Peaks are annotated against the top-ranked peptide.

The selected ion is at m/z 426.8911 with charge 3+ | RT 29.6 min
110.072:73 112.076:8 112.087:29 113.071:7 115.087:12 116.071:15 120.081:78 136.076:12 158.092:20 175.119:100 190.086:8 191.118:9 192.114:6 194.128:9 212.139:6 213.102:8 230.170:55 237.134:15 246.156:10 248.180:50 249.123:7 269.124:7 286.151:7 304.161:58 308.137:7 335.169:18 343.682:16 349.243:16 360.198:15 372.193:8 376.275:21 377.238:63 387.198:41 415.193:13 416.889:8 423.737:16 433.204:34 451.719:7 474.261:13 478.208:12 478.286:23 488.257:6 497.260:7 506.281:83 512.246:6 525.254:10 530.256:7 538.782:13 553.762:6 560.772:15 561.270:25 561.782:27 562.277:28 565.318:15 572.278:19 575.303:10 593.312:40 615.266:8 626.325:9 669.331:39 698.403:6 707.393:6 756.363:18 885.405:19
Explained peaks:
ion	m/z
y1+	175.12
y2+	304.16
y3+	433.20
y5++	343.68
y6++	387.20
y7++	451.72
b1+	377.24
b2+	506.28
b3+	593.31
b5++	423.74
b6++	488.26
y1-NH3+	158.09
y2-H2O+	286.15
y3-H2O+	415.19
y4-NH3+	572.28
y5-NH3+	669.33
y5-NH3++	335.17
y6-NH3+	756.36
y7-NH3+	885.41
b3-H2O+	575.30
a1+	349.24
a2+	478.29
a3+	565.32
int(PREE)	512.25
R-NH3 immonium	112.09
F immonium	120.08
tag ion	230.17
Possible peptides:
- (+229.16)-FESPREER (0.99)
Formula: C52[13C]4H88N15[15N]O18
Calculated monoisotopic mass: 1277.6567 Da
Precursor error: -4.1 ppm
Intensity explained: 62%
Taxon: Equus caballus

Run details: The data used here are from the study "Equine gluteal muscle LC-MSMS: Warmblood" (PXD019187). The analysed material came from Equus caballus. The proteins were cleaved with trypsin. Which instrument? Q Exactive HF.